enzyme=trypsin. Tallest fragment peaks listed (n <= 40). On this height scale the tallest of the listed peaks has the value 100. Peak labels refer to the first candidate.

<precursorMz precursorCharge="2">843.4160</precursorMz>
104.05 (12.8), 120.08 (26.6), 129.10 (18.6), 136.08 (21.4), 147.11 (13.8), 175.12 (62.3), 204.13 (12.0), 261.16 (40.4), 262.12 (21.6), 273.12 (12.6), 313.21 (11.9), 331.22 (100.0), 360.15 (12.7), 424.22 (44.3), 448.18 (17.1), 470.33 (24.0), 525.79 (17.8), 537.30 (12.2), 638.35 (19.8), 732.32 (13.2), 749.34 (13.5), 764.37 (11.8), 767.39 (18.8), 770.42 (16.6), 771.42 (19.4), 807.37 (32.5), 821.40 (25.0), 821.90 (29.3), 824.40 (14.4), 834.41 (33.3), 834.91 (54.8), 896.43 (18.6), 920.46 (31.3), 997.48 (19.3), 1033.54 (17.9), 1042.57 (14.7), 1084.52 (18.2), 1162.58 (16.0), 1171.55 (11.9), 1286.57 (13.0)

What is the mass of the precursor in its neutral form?
M = (m/z − 1.00728) × 2 = 1684.817 Da.

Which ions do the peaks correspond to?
{"175.12": "y1", "331.22": "y2", "824.40": "y7", "525.79": "y9++", "764.37": "y13++", "273.12": "b3", "749.34": "b7", "313.21": "y2-H2O", "807.37": "y7-NH3", "920.46": "y8-NH3", "1033.54": "y9-NH3", "732.32": "b7-NH3", "834.41": "prec-H2O++", "834.91": "prec-NH3++", "120.08": "imm(F)", "136.08": "imm(Y)"}

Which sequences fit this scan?
1. TGNTFDIISYGADRR	almost certain, 99%

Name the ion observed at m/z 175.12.
The ion y1 accounts for m/z 175.12: the last residue (R), charge 1+.